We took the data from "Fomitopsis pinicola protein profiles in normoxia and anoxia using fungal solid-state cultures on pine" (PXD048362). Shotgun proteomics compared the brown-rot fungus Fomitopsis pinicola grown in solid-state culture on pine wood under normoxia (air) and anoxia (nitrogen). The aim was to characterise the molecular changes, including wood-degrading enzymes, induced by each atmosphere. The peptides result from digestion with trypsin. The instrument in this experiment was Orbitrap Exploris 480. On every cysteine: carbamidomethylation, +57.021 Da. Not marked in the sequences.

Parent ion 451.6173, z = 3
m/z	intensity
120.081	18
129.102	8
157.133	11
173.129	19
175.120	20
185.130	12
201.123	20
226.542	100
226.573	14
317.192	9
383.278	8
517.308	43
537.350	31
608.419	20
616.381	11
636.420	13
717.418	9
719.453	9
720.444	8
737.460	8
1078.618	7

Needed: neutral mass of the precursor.
Evaluating 3 × (m/z − 1.00728) gives 1351.830 Da.

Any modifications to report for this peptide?
No, none.

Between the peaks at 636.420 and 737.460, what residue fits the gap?
The residue mass of threonine (T) is 101.048, which matches the gap of 101.040.

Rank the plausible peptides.
RLLPGVTVSLAAR
P(correct): 0.99

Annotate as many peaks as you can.
y1	175.12
y3	317.19
y5	517.31
y6	616.38
y7	717.42
b3	383.28
b5	537.35
b6	636.42
b7	737.46
b7-H2O	719.45
b7-NH3	720.44
LA-CO internal	157.13
VT-CO internal	173.13
LA internal	185.13
VT internal	201.12